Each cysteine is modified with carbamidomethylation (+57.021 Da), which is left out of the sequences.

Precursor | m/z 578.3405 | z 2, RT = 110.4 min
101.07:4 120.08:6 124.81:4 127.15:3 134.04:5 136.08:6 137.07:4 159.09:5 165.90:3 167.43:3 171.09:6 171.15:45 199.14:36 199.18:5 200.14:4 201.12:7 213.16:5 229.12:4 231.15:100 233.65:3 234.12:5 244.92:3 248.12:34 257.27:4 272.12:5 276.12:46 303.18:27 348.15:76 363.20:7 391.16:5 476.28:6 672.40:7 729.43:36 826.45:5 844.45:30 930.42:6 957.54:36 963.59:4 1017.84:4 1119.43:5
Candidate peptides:
* VVIDGPVITSR (near certain)
Modifications: none | Backbone bonds with an ion: 6 of 10 | Protein: DJ-1/PfpI domain-containing protein (LOC112286082, A0A7I3ZVH9) | Residues: 366-376 | Protein's organism: Physcomitrium patens | Precursor neutral mass: 1154.666 Da | Stretches of unproven order: P6-V7, T9-R11
Fragment ions:
  171.15 a2
  199.14 b2
  363.20 y3
  476.28 y4
  672.40 y6
  729.43 y7
  826.45 y8-H2O
  844.45 y8
  957.54 y9

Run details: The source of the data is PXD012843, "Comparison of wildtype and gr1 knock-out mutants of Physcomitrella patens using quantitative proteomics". The sample comes from Physcomitrium patens. Peptides were generated by digestion with trypsin. MS/MS on Q Exactive, fragmentation by HCD.